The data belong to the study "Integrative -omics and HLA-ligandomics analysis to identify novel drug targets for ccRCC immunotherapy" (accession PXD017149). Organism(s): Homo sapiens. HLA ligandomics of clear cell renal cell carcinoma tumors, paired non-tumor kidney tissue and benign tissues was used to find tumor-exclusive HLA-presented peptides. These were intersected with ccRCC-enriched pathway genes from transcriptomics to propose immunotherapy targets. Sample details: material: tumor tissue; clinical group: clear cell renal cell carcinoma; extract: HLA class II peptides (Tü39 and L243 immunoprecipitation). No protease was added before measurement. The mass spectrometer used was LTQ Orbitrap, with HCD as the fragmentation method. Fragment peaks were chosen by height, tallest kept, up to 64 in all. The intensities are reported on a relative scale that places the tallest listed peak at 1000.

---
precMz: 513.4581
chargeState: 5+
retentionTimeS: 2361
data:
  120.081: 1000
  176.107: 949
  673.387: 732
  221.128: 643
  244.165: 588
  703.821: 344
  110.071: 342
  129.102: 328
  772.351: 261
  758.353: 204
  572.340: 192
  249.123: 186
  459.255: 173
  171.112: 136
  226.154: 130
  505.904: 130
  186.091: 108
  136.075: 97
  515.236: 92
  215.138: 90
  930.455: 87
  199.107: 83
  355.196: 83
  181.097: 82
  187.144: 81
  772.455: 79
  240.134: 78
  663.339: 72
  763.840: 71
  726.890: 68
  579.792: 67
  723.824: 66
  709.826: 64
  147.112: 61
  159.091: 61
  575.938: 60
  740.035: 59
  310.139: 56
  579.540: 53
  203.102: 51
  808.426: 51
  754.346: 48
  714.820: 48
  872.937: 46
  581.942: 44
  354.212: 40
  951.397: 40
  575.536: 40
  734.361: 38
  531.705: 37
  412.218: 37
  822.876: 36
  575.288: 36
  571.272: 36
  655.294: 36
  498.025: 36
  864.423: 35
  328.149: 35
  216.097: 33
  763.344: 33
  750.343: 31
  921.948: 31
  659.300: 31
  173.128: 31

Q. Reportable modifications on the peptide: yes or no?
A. None.

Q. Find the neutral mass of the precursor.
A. Subtract 1.00728 from the m/z and multiply the result by 5: 2562.254 Da.

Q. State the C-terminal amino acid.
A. The residue is lysine (K).

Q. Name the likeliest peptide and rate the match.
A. FTPTEKDEYACRVNHVTLSQPK
Match probability: 0.99
Alternative assignments: none in contention

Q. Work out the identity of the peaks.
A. 110.071 [Imm-H]; 120.081 [Imm-F]; 129.102 [y1-H2O]; 136.075 [Imm-Y]; 147.112 [y1]; 171.112 [TP-CO internal]; 181.097 [TP-H2O internal]; 187.144 [TL-CO internal]; 199.107 [TP internal]; 215.138 [TL internal]; 216.097 [SQ internal]; 221.128 [a2]; 226.154 [y2-H2O]; 244.165 [y2]; 249.123 [b2]; 310.139 [PTE-H2O internal]; 328.149 [PTE internal]; 354.212 [y3-H2O]; 355.196 [y3-NH3]; 459.255 [y4]; 571.272 [PTEKD internal]; 572.340 [y5]; 663.339 [y17³⁺]; 673.387 [y6]; 726.890 [y13²⁺]; 740.035 [y19³⁺]; 772.455 [y7]; 808.426 [y14²⁺]; 864.423 [y15-NH3²⁺]; 872.937 [y15²⁺]; 921.948 [y16-NH3²⁺]; 930.455 [y16²⁺]

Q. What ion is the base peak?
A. The identity of the m/z 120.081 peak is Imm-F: the immonium ion of phenylalanine.

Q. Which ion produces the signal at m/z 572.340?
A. At m/z 572.340 the ion is y5, which denotes the last 5 residues (LSQPK), charge 1+.